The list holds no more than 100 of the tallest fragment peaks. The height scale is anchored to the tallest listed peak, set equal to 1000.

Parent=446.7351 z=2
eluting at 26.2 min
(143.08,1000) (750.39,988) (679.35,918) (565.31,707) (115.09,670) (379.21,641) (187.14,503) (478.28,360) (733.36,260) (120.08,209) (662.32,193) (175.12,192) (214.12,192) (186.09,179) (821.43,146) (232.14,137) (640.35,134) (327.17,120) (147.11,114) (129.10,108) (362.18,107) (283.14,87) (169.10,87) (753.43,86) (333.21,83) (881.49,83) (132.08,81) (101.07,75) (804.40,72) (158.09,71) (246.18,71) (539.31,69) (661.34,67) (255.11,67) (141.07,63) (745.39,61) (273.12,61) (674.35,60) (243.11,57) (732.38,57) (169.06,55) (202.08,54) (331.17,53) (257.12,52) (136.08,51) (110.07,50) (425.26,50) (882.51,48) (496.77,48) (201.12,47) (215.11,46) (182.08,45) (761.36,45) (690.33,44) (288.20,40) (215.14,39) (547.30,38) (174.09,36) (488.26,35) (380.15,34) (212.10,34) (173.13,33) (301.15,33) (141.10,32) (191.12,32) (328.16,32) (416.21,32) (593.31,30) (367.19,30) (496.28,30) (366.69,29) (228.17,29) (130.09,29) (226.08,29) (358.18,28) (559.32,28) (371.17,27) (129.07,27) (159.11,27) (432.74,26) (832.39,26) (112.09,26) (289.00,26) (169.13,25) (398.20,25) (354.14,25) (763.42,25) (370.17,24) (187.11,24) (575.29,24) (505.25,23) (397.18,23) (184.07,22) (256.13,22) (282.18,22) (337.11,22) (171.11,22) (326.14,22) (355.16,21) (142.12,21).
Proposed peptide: AAANSVFGR - near certain
Modifications: none; Formula: C38H61N13O12; Calculated mass: 891.4563 Da; Matched intensity: 71%; Bond coverage: 8 of 8; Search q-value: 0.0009; Protein's organism: Homo sapiens; Termini: one end was not made by the enzyme; Stretches of unproven order: none
Fragment assignments:
143.08: b2+
750.39: y7+
679.35: y6+
565.31: y5+
115.09: a2+
379.21: y3+
478.28: y4+
733.36: y7-NH3+
120.08: imm. F
662.32: y6-NH3+
175.12: y1+
214.12: b3+
186.09: internal-AN
821.43: y8+
232.14: y2+
362.18: y3-NH3+
283.14: internal-NSV-H2O
169.10: internal-SV-H2O
804.40: y8-NH3+
158.09: y1-NH3+
255.11: internal-ANS-H2O
273.12: internal-ANS
732.38: y7-H2O+
202.08: internal-NS
331.17: y6-H2O++
257.12: internal-AAN
215.11: y2-NH3+
547.30: y5-H2O+
174.09: internal-NS-CO
301.15: internal-NSV
328.16: b4+
367.19: y7-NH3++
366.69: y7-H2O++
159.11: internal-SV-CO
112.09: imm. R-NH3
187.11: internal-SV
397.18: b5-H2O+
184.07: internal-NS-H2O

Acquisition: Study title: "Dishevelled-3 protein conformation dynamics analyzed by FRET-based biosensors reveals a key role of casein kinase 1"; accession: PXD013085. Sample source (organism): Homo sapiens. The sample: strain: HEK293; material: immunoprecipitated FLAG-DVL3 gel band from cells; genotype: FLAG-DVL3 overexpression; extract: in-gel trypsin/chymotrypsin digest, unenriched; method: nanoLC-MS/MS DDA HCD, 65 min gradient. Digestion: trypsin. Fragmentation: HCD.